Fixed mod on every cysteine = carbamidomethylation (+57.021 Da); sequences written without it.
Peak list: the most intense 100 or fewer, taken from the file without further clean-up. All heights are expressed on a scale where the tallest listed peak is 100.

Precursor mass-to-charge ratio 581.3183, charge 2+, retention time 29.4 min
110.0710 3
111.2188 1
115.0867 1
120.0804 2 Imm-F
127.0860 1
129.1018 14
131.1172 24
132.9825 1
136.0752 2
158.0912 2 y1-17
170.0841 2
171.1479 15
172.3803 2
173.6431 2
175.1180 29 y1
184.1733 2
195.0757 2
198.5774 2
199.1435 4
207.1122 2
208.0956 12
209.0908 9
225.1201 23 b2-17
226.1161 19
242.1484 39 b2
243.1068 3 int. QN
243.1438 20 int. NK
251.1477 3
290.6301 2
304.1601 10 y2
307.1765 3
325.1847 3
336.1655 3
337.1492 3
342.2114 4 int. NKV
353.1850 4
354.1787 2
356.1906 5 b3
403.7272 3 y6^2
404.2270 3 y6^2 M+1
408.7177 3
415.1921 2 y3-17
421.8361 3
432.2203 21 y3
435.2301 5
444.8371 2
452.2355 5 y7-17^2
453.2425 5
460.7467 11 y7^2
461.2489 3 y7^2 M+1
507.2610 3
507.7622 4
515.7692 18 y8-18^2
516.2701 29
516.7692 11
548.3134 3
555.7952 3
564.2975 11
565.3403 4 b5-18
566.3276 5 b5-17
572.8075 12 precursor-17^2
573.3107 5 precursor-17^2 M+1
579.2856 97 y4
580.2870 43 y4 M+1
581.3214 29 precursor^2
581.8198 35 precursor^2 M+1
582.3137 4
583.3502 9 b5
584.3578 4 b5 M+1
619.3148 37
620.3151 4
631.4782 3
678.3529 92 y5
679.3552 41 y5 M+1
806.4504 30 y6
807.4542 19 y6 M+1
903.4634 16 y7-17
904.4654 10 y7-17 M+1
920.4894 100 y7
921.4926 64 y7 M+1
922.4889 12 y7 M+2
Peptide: LQNKVFQER, probability 99%
Modifications: none
Chemical formula: C51H84N16O15
Calculated mass: 1160.6302 Da
Precursor mass error: -7.0 ppm
Share of listed intensity explained: 75%
Backbone bonds with an ion: 7 of 8
Source protein: UBX domain-containing protein 6 (UBXN6, Q9BZV1)
Protein positions: 199-207
Taxon: Homo sapiens
Precursor neutral mass: 1160.622 Da

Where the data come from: The sample originates from Homo sapiens. Proteins were proteolysed with trypsin. Fragmentation was carried out by HCD.